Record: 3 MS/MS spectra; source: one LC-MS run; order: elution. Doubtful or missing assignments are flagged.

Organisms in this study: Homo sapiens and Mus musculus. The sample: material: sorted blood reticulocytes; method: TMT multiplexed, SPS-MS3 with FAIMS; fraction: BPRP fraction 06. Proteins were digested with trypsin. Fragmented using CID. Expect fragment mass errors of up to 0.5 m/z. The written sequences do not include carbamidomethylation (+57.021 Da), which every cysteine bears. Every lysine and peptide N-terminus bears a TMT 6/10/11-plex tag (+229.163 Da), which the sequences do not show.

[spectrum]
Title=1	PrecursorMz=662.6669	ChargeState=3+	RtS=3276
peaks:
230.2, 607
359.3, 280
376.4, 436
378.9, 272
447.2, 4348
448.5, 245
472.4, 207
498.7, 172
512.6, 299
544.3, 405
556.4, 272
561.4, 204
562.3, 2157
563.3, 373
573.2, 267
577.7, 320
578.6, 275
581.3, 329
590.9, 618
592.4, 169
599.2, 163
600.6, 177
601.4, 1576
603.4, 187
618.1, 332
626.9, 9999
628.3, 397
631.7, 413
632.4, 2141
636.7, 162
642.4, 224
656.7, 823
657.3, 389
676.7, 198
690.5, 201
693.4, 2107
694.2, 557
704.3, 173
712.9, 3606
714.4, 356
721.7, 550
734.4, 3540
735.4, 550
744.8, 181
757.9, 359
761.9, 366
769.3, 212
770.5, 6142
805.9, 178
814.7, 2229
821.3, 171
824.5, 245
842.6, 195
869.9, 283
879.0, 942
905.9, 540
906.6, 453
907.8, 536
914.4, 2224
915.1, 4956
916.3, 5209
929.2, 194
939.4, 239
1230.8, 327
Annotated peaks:
- 626.9: b8^2
- 770.5: b11^2
- 447.2: y2
- 712.9: b10^2
- 734.4: y5
- 814.7: y12^2
- 562.3: y3
- 693.4: y10^2
- 601.4: b3
- 656.7: prec-H2O^3
- 735.4: y5 iso1
- 376.4: y1
- 544.3: y3-H2O
- 563.3: y3 iso1
- 757.9: y11^2
- 714.4: b4
- 824.5: b5-H2O
- 472.4: b2
Assignment: ELELQCLDGDDAK, carrying a sodium ion in place of a proton (+21.982 Da) at an undetermined site
How sure: highly likely
Lower-ranked matches: -

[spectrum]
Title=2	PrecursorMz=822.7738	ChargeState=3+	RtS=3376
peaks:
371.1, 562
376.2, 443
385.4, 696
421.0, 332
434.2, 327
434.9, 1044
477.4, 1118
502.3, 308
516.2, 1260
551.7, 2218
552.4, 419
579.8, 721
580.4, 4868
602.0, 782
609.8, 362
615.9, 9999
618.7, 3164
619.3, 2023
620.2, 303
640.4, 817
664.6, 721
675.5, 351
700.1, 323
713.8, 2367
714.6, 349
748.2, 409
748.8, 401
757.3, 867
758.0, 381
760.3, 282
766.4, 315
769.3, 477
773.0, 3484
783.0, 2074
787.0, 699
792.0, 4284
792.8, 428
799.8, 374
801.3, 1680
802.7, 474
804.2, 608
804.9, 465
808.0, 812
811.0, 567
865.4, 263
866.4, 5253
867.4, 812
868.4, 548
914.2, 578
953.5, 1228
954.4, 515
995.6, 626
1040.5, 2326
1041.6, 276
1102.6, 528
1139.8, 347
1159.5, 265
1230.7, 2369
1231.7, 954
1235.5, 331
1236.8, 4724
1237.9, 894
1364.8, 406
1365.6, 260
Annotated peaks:
- 615.9: b9^2
- 866.4: y5
- 580.4: b8^2
- 1236.8: y9
- 792.0: b13-H2O^2
- 618.7: y9^2
- 1230.7: b9
- 713.8: b11^2
- 1040.5: y7
- 551.7: b7^2
- 801.3: b13^2
- 516.2: b6^2
- 953.5: y6
- 477.4: y2
- 434.9: b5^2
- 1231.7: b9 iso1
- 1237.9: y9 iso1
- 757.3: b12^2
- 640.4: y3
- 867.4: y5 iso1
- 664.6: b10^2
- 995.6: b16^2
- 914.2: b15^2
- 1102.6: b7
- 954.4: y6 iso1
- 376.2: y1
- 1364.8: y11
- 1139.8: y8
- 1041.6: y7 iso1
- 1159.5: b8
Assignment: LW(+31.99)AHVYAGAPVSSPEYTK
How sure: more likely than not
Lower-ranked matches: -

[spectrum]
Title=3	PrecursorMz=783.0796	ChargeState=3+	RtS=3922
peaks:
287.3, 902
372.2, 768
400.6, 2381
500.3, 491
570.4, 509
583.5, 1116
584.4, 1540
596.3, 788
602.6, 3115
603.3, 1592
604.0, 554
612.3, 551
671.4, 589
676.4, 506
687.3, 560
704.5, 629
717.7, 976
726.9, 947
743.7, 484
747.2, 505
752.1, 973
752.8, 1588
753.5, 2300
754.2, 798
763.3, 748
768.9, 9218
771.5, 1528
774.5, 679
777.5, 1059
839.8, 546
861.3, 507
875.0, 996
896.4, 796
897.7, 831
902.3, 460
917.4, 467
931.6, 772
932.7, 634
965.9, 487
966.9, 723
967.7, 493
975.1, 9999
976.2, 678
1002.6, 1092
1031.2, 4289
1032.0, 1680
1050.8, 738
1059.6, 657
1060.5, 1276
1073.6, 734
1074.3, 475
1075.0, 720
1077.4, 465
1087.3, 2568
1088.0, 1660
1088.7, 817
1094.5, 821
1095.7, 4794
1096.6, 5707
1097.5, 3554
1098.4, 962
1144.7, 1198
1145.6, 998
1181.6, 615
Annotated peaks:
- 1031.2: y20^2
- 1087.3: b20^2
- 400.6: y8^2 or b2
- 752.8: y15^2
- 287.3: b1
- 1094.5: y11
- 896.4: y9
- 596.3: b4
- 1181.6: y12
- 671.4: y7
Assignment: GLPVSCTAESPTPQALAAGIR and a sodium ion in place of a proton (+21.982 Da), position not fixed by the fragments
How sure: less likely
Lower-ranked matches: -